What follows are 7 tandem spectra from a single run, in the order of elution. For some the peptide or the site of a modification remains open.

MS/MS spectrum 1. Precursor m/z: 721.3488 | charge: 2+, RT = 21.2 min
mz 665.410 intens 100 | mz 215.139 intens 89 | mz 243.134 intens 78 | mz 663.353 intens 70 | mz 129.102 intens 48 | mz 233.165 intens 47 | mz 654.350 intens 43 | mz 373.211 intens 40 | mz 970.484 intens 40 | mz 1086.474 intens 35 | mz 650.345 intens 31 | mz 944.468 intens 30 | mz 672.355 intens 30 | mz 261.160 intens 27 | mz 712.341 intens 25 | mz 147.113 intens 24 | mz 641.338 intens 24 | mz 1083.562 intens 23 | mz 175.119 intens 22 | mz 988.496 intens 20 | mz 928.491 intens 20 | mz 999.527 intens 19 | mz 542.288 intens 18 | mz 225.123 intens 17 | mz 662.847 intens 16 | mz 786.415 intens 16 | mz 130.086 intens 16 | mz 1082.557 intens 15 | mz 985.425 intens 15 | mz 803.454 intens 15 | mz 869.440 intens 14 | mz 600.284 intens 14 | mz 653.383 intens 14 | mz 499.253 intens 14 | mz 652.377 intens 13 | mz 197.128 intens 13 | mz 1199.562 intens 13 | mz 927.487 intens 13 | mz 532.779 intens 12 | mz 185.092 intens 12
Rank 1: ELITTKDTS[+79.9663]PEK [likely]; ELITTKDT[+79.9663]SPEK [long shot]; ELITT[+79.9663]KDTSPEK [long shot]
Protein: Microtubule-associated protein 2 (Map2, P20357)
Interpreted peaks for the first candidate:
mz,ion
129.102,y1-H2O
130.086,y1-NH3
147.113,y1
215.139,a2
225.123,b2-H2O
243.134,b2
373.211,y3
600.284,y10(2+)
672.355,precursor-H3PO4(2+)
712.341,precursor-H2O(2+)
985.425,y8
988.496,y9-H3PO4
1086.474,y9
1199.562,y10

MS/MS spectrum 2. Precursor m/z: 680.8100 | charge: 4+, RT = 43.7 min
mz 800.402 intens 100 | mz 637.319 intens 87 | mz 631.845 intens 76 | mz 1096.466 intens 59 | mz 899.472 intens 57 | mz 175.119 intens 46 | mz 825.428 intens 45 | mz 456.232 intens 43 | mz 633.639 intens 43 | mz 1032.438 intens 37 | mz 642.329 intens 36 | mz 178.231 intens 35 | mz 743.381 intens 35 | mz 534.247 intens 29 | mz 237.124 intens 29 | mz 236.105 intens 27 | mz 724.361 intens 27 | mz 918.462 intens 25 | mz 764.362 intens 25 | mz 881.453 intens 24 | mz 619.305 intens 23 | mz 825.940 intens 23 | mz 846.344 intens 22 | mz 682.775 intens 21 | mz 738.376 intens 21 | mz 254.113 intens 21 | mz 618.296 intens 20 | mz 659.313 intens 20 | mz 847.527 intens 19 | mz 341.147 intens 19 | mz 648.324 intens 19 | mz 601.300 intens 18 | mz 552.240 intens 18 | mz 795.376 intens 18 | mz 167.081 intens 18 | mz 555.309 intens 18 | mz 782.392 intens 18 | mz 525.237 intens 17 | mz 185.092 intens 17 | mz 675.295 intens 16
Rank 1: S[+79.9663]RS[+79.9663]PLDKDAYAPSSSVVGTSVGSHR [long shot]; SRS[+79.9663]PLDKDAY[+79.9663]APSSSVVGTSVGSHR [long shot]; S[+79.9663]RSPLDKDAY[+79.9663]APSSSVVGTSVGSHR [long shot]
Interpreted peaks for the first candidate:
mz,ion
175.119,y1
456.232,y4
534.247,RS[+79.9663]PL internal
555.309,y5
642.329,y6
682.775,b11(2+)
743.381,y7
782.392,y8-H2O
800.402,y8
881.453,y9-H2O
899.472,y9

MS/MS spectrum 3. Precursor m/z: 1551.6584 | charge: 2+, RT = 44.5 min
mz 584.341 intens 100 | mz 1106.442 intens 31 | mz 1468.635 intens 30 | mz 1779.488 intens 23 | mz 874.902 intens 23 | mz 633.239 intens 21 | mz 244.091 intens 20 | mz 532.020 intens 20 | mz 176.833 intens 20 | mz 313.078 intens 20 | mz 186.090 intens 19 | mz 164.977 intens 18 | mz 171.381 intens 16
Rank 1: GGSLGC[+57.0215]QTETDPDTQSPPYMGATS[+79.9663]PPKDK [toss-up]
Interpreted peaks:
mz,ion
584.341,y5
1106.442,b11
1468.635,y13

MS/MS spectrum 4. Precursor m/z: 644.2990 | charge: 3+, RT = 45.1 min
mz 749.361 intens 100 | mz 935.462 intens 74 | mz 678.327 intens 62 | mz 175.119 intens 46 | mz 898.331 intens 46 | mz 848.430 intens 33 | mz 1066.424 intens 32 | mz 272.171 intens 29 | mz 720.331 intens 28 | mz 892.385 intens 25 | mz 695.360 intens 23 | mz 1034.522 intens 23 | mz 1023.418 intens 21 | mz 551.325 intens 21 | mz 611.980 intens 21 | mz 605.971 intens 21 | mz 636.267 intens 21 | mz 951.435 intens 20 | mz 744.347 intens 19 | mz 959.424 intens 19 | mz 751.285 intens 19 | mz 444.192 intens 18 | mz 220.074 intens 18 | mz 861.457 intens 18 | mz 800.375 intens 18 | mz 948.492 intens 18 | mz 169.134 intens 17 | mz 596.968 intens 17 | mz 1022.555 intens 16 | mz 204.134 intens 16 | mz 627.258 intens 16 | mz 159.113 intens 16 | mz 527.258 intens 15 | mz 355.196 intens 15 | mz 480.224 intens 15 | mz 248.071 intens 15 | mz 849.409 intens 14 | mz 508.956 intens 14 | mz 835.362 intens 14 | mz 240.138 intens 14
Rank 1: C[+57.0215]SPVPGLSSSPSGS[+79.9663]PLHGK [likely]; C[+57.0215]SPVPGLSSSPS[+79.9663]GSPLHGK [long shot]
Protein: BCAS3 microtubule associated cell migration factor (Bcas3, Q8CCN5)
Interpreted peaks for the first candidate:
mz,ion
204.134,y2
220.074,a2
248.071,b2
444.192,b4
480.224,y9(2+)
551.325,y5
695.360,y15-H3PO4(2+)
744.347,y15(2+)
861.457,y9-H3PO4
948.492,y10-H3PO4
959.424,y9

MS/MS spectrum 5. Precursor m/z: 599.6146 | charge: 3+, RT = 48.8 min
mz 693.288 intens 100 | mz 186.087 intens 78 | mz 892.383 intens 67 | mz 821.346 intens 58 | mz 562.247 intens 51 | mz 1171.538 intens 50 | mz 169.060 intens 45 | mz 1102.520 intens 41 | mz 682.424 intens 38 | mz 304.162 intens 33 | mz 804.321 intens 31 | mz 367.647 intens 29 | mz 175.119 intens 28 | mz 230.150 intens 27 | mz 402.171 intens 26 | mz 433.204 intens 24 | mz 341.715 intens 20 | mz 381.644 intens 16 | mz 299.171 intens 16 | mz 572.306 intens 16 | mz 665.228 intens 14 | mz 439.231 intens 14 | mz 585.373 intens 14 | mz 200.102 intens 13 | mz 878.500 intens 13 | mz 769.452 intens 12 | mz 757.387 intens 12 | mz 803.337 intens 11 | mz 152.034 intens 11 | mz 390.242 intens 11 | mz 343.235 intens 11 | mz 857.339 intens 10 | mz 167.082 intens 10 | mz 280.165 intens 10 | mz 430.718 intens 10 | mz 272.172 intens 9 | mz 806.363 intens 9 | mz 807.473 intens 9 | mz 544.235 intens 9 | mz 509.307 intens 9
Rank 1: GQLTKS[+79.9663]PLAQMEEER [very likely]
Formula: C71H122N21O29PS; Matched intensity: 73%; Backbone bonds with an ion: 10 of 14; Protein: Septin-7 (Septin7, O55131); Order taken from the database: G1-Q2, T4-S6, P7-L8
Interpreted peaks:
mz,ion
169.060,b2-NH3
175.119,y1
186.087,b2
200.102,AQ internal
230.150,TK internal
299.171,b3
304.162,y2
343.235,LTK internal
402.171,y6-H2O(2+)
433.204,y3
544.235,y4-H2O
562.247,y4
693.288,y5
757.387,y13-H3PO4(2+)
803.337,y6-H2O
804.321,y6-NH3
807.473,b8-H3PO4
821.346,y6
892.383,y7
1102.520,y9
1171.538,y10-H3PO4

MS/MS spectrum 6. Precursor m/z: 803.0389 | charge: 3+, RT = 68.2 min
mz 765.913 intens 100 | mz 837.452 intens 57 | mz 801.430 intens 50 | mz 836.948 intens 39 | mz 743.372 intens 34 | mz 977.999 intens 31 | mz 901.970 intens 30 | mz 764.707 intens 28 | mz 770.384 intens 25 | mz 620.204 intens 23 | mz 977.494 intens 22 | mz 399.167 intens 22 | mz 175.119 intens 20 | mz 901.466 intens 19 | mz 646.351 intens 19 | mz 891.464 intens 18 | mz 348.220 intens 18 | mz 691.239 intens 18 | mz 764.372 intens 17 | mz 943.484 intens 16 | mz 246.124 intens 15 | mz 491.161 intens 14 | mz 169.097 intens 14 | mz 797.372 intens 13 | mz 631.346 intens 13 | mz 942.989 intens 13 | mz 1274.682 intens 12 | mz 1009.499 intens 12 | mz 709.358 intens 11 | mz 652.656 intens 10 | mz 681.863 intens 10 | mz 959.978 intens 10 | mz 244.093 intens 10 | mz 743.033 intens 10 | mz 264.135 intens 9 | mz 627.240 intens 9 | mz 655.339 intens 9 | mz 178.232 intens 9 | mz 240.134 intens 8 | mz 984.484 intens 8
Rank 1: QYS[+79.9663]M[+15.9949]EAAPAAPFRPSQGFLSR [likely]; QY[+79.9663]SM[+15.9949]EAAPAAPFRPSQGFLSR [long shot]
Protein: Ras/Rap GTPase-activating protein SynGAP (Syngap1, F6SEU4)
Interpreted peaks for the first candidate:
mz,ion
169.097,AP internal
175.119,y1
240.134,AAP internal
264.135,a2
646.351,y11(2+)
681.863,y12(2+)
765.913,y14(2+)
770.384,precursor-H3PO4(3+)
801.430,y15(2+)
836.948,y16(2+)
837.452,y16(2+) isotope
891.464,y8
901.466,y17(2+)
901.970,y17(2+) isotope
1009.499,y19-H3PO4(2+)
1274.682,y11-NH3

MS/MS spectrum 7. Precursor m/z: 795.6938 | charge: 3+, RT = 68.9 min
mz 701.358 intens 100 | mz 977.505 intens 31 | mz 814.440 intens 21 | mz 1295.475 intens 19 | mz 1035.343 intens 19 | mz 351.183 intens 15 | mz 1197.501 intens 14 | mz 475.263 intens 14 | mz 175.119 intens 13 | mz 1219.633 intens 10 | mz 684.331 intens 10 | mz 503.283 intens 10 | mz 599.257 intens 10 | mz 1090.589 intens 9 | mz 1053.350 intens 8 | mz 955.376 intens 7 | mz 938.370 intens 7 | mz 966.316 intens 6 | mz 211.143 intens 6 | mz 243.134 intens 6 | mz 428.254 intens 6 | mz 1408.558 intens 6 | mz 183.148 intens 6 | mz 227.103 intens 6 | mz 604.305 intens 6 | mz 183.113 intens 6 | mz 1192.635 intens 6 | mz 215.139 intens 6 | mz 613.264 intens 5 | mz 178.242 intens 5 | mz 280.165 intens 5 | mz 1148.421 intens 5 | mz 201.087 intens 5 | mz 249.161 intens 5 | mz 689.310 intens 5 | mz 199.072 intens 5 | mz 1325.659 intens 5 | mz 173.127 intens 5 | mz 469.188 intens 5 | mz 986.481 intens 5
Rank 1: HSSATES[+79.9663]ADSIEIYIPEAQTR [likely]; HS[+79.9663]SATESADSIEIYIPEAQTR [long shot]; HSS[+79.9663]ATESADSIEIYIPEAQTR [long shot]; HSSAT[+79.9663]ESADSIEIYIPEAQTR [long shot]
Protein: Disks large-associated protein 3 (Dlgap3, Q6PFD5)
Interpreted peaks for the first candidate:
mz,ion
175.119,y1
183.148,IP-CO internal
201.087,EA internal
211.143,IP internal
215.139,IE-CO internal
227.103,PE internal
243.134,IE internal
351.183,y6(2+)
475.263,y4
599.257,b12-H3PO4(2+)
604.305,y5
684.331,y6-NH3
701.358,y6
814.440,y7
955.376,b10-H3PO4
966.316,b9
977.505,y8
1035.343,b10-H2O
1053.350,b10
1090.589,y9
1148.421,b11-H2O
1197.501,b12-H3PO4
1219.633,y10
1295.475,b12
1408.558,b13

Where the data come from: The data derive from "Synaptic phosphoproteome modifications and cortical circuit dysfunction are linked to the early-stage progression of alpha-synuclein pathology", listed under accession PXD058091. Sample: Mus musculus. Proteolytic enzyme: trypsin. Mass spectrometer Orbitrap Fusion Lumos, fragmentation HCD.